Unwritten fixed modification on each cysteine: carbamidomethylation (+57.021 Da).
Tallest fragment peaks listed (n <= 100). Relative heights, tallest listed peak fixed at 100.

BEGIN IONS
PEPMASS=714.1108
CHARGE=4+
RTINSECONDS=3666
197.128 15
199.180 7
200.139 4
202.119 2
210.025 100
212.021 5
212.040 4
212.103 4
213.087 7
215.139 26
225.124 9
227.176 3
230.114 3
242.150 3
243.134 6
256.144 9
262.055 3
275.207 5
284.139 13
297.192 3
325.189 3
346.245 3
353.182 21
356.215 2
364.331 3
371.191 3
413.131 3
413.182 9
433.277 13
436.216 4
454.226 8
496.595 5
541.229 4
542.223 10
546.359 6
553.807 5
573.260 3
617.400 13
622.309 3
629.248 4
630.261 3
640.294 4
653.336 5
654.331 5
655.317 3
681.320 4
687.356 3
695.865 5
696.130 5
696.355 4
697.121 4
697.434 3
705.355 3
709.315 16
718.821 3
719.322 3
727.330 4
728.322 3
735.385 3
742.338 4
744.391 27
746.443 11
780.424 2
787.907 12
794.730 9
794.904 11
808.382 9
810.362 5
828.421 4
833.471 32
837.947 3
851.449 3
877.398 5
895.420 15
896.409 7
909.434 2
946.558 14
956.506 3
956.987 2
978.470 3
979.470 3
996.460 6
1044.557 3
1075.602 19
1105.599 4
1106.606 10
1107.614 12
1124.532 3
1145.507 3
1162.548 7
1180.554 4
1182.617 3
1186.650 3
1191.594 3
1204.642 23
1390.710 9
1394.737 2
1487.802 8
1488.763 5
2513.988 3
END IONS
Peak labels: 275.207 (y2 +KK) | 346.245 (y3 +A) | 433.277 (y4 +S) | 546.359 (y5 +L) | 617.400 (y6 +A) | 746.443 (y7 +E) | 833.471 (y8 +S) | 946.558 (y9 +L) | 1075.602 (y10 +E) | 1204.642 (y11 +E) | 1390.710 (y12 +W) | 695.865 (y12++) | 744.391 (y13++ +P) | 496.595 (y13+++) | 787.907 (y14++ +S) | 1191.594 (y22++) | 794.730 (y22+++) | 828.421 (y23+++ +T) | 243.134 (b2 +EL) | 371.191 (b3 +Q) | 1180.554 (b11) | 687.356 (y12-NH3++) | 735.385 (y13-H2O++) | 225.124 (b2-H2O) | 353.182 (b3-H2O) | 454.226 (b4-H2O) | 1162.548 (b11-H2O) | 215.139 (a2) | 200.139 (int AK) | 202.119 (int QT-CO) | 212.103 (int QT-H2O) | 230.114 (int QT) | 242.150 (int LQ) | 256.144 (int PW-CO) | 284.139 (int PW) | 297.192 (int PAK) | 413.131 (int EN[Ammonia-loss]GE) | 413.182 (int PWE) | 542.223 (int PWEE) | 742.338 (int PWEELS)
Possible identities:
1) ELQTPAKEN[Ammonia-loss]GEVSPWEELSEALSAKK (65%)

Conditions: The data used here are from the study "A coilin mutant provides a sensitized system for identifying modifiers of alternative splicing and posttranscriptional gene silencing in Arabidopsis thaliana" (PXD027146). The sample analysed here came from Arabidopsis thaliana. 2-week-old seedlings ground in liquid nitrogen, extracted in SPII+ buffer, anti-FLAG M2 or RFP-trap magnetic bead IP; digested peptides run on an Ultimate 3000 nanoLC with a 90 min gradient on a Q Exactive; Proteome Discoverer search against Araport11. Sample conditions: strain: Col-0; material: seedlings; time: 2 weeks old. Digestion: trypsin. MS2 spectra: HCD, acquired on Q Exactive.